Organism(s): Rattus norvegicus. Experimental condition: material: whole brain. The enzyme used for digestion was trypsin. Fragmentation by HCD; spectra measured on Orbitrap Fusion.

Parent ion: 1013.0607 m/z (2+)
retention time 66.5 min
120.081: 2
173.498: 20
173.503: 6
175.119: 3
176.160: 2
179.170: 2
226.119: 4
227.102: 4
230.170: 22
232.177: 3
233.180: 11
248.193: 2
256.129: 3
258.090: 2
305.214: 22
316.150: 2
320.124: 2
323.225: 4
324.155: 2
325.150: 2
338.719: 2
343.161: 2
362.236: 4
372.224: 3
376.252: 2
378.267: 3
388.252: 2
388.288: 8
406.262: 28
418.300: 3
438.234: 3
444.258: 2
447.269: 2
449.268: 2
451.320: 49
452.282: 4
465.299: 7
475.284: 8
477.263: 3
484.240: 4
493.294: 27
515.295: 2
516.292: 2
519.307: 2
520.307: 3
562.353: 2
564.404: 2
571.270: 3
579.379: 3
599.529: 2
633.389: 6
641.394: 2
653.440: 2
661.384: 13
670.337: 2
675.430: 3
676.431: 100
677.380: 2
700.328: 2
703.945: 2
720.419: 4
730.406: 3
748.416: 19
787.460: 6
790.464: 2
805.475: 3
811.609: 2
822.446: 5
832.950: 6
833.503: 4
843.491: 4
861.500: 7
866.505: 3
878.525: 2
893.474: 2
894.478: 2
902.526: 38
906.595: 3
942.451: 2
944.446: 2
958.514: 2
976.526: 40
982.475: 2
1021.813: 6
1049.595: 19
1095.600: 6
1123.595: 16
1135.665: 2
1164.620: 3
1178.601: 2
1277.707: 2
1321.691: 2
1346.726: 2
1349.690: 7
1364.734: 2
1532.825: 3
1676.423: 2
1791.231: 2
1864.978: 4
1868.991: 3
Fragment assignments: 451.320 = y1 +K[TMTpro], 579.379 = y2 +Q, 676.431 = y3 +P, 805.475 = y4 +E, 902.526 = y5 +P, 1049.595 = y6 +F, 1164.620 = y7 +D, 1277.707 = y8 +L, 1364.734 = y9 +S, 1532.825 = y11 +PA, 406.262 = b1 +[TMTpro]-T, 493.294 = b2 +S, 661.384 = b4 +PA, 748.416 = b5 +S, 861.500 = b6 +L, 976.526 = b7 +D, 1123.595 = b8 +F, 1349.690 = b10 +PE, 787.460 = y4-18, 516.292 = y6-18^2, 1346.726 = y9-18, 475.284 = b2-18, 730.406 = b5-18, 843.491 = b6-18, 958.514 = b7-18, 378.267 = a1, 465.299 = a2, 562.353 = a3, 633.389 = a4, 720.419 = a5, 833.503 = a6, 1095.600 = a8, 1321.691 = a10, 226.119 = internal PQ, 227.102 = internal PE, 256.129 = internal SPA, 316.150 = internal SLD, 324.155 = internal PEP, 343.161 = internal SPAS, 484.240 = internal PASLD, 120.081 = F immonium, 305.214 = cleaved tag
Peptide matches:
#1 [TMTpro]-TSPASLDFPEPQK[TMTpro] (prob. 99%)
Modified residues: a TMTpro tag on the N-terminus and a TMTpro tag on K13; Molecular formula: C79[13C]14H147N17[15N]4O28; Calculated monoisotopic mass: 2024.1076 Da; Explained intensity: 71%; Bonds covered: 11 of 12; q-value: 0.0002; Protein's organism: Rattus norvegicus; Order not fixed by the main ion series: P3-A4